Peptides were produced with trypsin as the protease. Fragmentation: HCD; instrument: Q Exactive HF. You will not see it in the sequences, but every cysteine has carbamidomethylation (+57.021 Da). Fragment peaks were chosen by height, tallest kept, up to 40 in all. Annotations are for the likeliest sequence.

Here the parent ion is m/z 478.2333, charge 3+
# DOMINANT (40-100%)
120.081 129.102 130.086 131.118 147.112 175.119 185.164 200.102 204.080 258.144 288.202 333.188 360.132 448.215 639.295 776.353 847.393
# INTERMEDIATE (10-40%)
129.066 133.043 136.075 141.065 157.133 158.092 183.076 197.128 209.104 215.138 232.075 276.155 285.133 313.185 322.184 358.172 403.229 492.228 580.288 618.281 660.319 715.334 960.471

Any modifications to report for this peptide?
The answer is no.

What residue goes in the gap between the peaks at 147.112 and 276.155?
Peak-to-peak difference 129.043; matches glutamate (E), residue mass 129.043.

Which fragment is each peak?
y1 +K = 147.112; y2 +E = 276.155; y4 +SE = 492.228; y5 +F = 639.295; y6 +H = 776.353; y7 +A = 847.393; y8 +L = 960.471; y10 2+ +AQ = 580.288; y1-H2O = 129.102; y1-NH3 = 130.086; y2-H2O = 258.144; int AQL = 313.185; int LAH = 322.184; int CAQ = 360.132; immonium F = 120.081; immonium C(cam) = 133.043

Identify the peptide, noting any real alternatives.
#1 ICAQLAHFSEEK (confidence 0.99)

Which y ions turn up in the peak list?
y1, y2, y4, y5, y6, y7, y8 and y10.

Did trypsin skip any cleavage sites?
No missed sites.

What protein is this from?
Bromodomain adjacent to zinc finger domain protein 1A (Baz1a, O88379), residues 931 to 942.

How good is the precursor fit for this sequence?
With a calculated m/z of 478.2345, the error comes to -2.5 ppm.